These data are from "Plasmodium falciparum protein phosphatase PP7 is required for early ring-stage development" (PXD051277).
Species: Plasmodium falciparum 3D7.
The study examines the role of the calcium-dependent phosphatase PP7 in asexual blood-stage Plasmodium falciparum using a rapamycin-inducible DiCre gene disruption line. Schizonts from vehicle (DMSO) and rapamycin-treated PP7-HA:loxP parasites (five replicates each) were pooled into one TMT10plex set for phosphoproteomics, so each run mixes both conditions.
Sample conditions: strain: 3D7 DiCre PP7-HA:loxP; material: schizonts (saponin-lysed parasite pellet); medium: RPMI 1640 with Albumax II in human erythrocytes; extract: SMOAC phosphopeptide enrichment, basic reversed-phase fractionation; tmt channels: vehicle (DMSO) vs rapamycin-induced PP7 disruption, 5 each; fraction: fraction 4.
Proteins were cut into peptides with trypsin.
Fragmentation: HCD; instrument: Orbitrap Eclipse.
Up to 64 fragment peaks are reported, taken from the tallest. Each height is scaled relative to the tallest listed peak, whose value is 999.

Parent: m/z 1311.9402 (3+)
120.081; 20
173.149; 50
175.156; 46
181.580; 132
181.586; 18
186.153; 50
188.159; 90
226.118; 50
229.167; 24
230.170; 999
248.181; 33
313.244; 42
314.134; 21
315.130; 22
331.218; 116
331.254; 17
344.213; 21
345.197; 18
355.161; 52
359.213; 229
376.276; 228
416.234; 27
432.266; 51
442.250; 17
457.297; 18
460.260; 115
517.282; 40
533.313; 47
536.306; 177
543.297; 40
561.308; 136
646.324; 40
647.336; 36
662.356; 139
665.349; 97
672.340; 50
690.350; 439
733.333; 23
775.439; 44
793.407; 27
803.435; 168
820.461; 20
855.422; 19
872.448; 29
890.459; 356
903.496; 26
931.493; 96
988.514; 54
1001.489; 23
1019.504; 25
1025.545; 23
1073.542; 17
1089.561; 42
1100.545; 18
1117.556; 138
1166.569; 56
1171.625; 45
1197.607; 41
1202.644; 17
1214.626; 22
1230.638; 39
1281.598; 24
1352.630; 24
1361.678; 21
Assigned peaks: 120.08: imm(F) | 226.12: int. PQ | 230.17: whole tag | 315.13: int. QGE | 331.22: a1 | 355.16: int. EPQ | 359.21: b1 | 376.28: y1 | 432.27: a2 | 442.25: b2-18 | 460.26: b2 | 533.31: a3 | 536.31: y2 | 543.30: b3-18 | 561.31: b3 | 647.34: y3-18 | 662.36: a4 | 665.35: y3 | 672.34: b4-18 | 690.35: b4 | 775.44: a5 | 793.41: y4 | 803.44: b5 | 872.45: y5-18 | 890.46: y5 | 903.50: a6 | 931.49: b6 | 988.51: b7 | 1001.49: y6-18 | 1019.50: y6 | 1089.56: a8 | 1117.56: b8 | 1166.57: y7 | 1202.64: a9 | 1230.64: b9 | 1281.60: y8 | 1352.63: y9 | 1361.68: b10
Match: (tmt)-ETTEIQGEIMGETK(tmt)S(ph)S(ph)IEADFEPQEC(cam)K(tmt) (prob. 0.45); else (tmt)-ETTEIQGEIMGET(ph)K(tmt)SS(ph)IEADFEPQEC(cam)K(tmt) (prob. 0.30); else (tmt)-ETTEIQGEIMGET(ph)K(tmt)S(ph)SIEADFEPQEC(cam)K(tmt) (prob. 0.20)
Too few site-determining ions to place the modification firmly.
Measured neutral mass: 3932.799 Da